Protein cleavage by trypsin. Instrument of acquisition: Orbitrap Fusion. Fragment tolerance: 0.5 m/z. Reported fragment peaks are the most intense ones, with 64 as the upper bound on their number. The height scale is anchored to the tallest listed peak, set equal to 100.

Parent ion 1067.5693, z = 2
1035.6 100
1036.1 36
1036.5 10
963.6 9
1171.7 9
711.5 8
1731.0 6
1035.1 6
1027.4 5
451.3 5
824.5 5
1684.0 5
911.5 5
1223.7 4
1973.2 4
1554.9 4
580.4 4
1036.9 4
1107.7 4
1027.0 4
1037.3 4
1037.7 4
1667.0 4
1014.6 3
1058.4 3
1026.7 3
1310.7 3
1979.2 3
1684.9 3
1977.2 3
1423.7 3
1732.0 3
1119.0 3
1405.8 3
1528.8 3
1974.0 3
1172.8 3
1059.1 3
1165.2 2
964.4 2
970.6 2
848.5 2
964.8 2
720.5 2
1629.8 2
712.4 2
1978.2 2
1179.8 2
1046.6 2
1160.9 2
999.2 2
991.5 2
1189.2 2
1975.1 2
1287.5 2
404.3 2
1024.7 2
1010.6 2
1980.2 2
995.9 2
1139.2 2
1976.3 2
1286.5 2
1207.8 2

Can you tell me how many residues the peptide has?
The peptide is 13 residues long.

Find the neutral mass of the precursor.
Neutral mass = 2 × (m/z − 1.00728) = 2133.124 Da.

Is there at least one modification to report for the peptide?
Yes. Modification entry: a TMTpro tag on the N-terminus, oxidation on M7 and a TMTpro tag on K13.

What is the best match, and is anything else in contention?
(+304.21)-VTTNQDM(+15.99)LSIMEK(+304.21) (very strong)

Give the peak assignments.
963.6 (b6); 1171.7 (y7); 711.5 (y3); 1731.0 (y12); 451.3 (y1); 824.5 (y4); 1684.0 (b12); 911.5 (y5); 1223.7 (b8); 1554.9 (b11); 580.4 (y2); 1667.0 (b12-NH3); 1310.7 (b9); 1684.9 (b12 isotope); 1423.7 (b10); 1732.0 (y12 isotope); 1405.8 (b10-H2O); 1528.8 (y10); 1172.8 (y7 isotope); 964.4 (b6 isotope); 848.5 (b5); 720.5 (b4); 1629.8 (y11); 712.4 (y3 isotope); 404.3 (b1); 1024.7 (y6)

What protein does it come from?
Plasma protease C1 inhibitor (SERPING1, F7F4G6), residues 530 to 542; it is shared, with other genes numbering 1.